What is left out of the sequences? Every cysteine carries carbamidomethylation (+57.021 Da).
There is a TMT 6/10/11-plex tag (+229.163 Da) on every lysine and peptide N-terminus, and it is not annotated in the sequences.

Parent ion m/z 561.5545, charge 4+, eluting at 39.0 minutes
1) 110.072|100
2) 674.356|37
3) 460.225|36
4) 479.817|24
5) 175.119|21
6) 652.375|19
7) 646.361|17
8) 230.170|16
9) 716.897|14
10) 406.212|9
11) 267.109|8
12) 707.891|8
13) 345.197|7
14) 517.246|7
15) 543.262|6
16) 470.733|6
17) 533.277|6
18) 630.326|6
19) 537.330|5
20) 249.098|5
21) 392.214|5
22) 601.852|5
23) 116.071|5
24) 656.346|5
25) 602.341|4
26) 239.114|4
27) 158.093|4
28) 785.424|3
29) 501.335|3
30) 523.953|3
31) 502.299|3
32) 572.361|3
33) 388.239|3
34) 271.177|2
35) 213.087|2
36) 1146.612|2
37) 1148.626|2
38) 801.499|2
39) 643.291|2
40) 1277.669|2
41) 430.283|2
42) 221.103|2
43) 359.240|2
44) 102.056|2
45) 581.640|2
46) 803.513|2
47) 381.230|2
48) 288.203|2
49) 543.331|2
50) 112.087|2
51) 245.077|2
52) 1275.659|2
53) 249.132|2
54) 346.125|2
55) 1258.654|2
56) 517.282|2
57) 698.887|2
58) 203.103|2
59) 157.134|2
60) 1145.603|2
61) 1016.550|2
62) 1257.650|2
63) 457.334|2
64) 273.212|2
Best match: DDTLHETEDVKE(+14.02)AIR
Match confidence: high
Calculated monoisotopic mass: 2242.1847 Da
Error: +1.9 ppm
Protein match: Cytochrome b-c1 complex subunit 7 (Uqcrb, Q9D855)
Location: 35-49
Residues the ladder does not order: T3-L4
Explained peaks: {"102.056": "immonium E", "110.072": "immonium H", "112.087": "immonium R-NH3", "158.093": "y1-NH3+", "175.119": "y1+", "230.170": "tag ion", "239.114": "internal HE-CO", "245.077": "internal ED", "249.098": "internal HE-H2O", "267.109": "internal HE", "271.177": "y2-NH3+", "288.203": "y2+", "345.197": "b1+", "346.125": "internal TED", "359.240": "y3+", "406.212": "b5++", "430.283": "y5++", "457.334": "internal VK", "460.225": "b2+", "470.733": "b6++", "479.817": "y6++", "502.299": "y4+", "523.953": "y11+++", "533.277": "a3+", "537.330": "y7++", "543.262": "b3-H2O+", "572.361": "internal DVK", "601.852": "y8++", "643.291": "b9++", "646.361": "a4+", "652.375": "y9++", "656.346": "b4-H2O+", "674.356": "b4+", "707.891": "y10-H2O++", "716.897": "y10++", "785.424": "y11++"}

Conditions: Sample organism: Mus musculus. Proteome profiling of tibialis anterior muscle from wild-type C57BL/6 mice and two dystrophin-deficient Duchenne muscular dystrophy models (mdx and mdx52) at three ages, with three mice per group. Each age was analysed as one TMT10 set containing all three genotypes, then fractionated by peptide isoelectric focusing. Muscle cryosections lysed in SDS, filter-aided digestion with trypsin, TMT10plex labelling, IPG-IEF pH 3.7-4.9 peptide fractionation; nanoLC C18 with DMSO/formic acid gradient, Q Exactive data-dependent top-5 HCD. The sample: strain: C57BL/6 background; material: tibialis anterior muscle; health: mixed: healthy and Duchenne muscular dystrophy models; time: 16 weeks of age; multiplexed genotypes: wild type, mdx, mdx52 (3 mice each); fraction: IEF fraction 39. Enzyme: trypsin. Setup: Q Exactive, HCD.